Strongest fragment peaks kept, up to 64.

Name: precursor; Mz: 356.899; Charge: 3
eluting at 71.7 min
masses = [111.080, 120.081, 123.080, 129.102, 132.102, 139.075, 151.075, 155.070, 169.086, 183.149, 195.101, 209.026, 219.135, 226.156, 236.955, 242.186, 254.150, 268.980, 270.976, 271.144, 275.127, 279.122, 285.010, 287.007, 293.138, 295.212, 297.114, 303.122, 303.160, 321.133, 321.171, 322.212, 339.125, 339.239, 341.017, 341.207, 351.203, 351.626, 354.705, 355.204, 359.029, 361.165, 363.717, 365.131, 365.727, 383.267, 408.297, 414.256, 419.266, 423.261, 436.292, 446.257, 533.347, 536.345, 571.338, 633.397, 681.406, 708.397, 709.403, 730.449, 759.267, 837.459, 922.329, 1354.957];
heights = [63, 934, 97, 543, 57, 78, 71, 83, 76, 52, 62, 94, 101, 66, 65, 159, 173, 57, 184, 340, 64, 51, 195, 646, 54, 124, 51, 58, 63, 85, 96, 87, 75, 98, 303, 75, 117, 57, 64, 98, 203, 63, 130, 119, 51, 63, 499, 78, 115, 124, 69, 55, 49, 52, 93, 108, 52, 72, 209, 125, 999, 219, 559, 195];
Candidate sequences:
  LKPPPIKLY [good, 90%]
Modified residues: none
Theoretical neutral mass: 1067.6743 Da
Backbone bonds with an ion: 5 of 8
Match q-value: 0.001
From protein: X-ray repair cross-complementing protein 6 (XRCC6, P12956)
Residues: 281-289
Organism: Homo sapiens
Measured neutral mass: 1067.675 Da
Order taken from the database: L1-K2, K7-Y9
Ions assigned: 408.297 (a4), 242.186 (b2), 730.449 (y6), 423.261 (y3), 419.266 (b4-NH3), 633.397 (y5), 339.239 (b3), 322.212 (b3-NH3), 414.256 (y7 2+), 436.292 (b4), 536.345 (y4), 365.727 (y6 2+), 533.347 (b5)

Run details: Organism of origin: Homo sapiens. Conditions of this sample: material: primary tumor tissue (colon); clinical group: colorectal adenocarcinoma; extract: HLA class I peptides (W6/32 immunoprecipitation). Digestion enzyme: none used. Which instrument? Orbitrap Ascend.